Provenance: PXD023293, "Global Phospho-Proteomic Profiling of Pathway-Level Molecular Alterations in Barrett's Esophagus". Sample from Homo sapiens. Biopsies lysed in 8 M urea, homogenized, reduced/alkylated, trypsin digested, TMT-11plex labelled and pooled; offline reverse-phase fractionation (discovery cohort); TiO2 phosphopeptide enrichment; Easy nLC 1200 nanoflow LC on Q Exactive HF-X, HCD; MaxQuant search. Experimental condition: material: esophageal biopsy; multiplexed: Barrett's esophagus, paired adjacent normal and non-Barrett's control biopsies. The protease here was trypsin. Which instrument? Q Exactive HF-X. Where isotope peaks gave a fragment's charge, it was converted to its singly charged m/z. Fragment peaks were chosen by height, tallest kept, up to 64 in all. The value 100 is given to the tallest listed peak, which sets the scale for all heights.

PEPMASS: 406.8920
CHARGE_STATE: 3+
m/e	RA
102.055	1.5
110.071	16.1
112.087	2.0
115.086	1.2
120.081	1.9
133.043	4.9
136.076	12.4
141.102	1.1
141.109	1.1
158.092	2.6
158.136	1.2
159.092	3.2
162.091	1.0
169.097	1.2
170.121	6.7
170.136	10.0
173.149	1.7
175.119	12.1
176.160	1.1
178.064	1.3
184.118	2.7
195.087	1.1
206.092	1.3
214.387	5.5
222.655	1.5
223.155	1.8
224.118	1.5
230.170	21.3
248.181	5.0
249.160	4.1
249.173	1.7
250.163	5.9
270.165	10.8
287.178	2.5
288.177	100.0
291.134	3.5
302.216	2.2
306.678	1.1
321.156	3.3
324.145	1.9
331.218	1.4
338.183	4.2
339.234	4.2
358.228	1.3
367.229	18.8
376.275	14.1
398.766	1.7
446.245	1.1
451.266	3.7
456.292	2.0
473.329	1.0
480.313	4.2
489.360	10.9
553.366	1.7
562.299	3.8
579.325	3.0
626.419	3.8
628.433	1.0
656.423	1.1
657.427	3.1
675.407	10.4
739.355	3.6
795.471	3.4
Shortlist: {"[TMT6plex]-HLC[Carbamidomethyl]QLYR": "99%"}
Mods: a TMT 6/10/11-plex tag on the N-terminus and carbamidomethylation on C3
Elemental formula: C51[13C]4H88N15[15N]O13S
Precursor mass error: -0.0 ppm
Cleavages seen: 6 of 6
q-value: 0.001
Organism: Homo sapiens
Precursor neutral mass: 1217.654 Da
Order not shown by the fragments: none
Fragment annotation: y1 +R = 175.119; y2 +Y = 338.183; y3 +L = 451.266; y4 +Q = 579.325; y5 +C[Carbamidomethyl] = 739.355; b1 +[TMT6plex]-H = 367.229; b1^2 = 184.118; b2 +L = 480.313; y1-NH3 = 158.092; y2-NH3 = 321.156; y4-NH3 = 562.299; a1 = 339.234; imm(H) = 110.071; imm(R-NH3) = 112.087; imm(C(cam)) = 133.043; imm(Y) = 136.076; intact tag = 230.170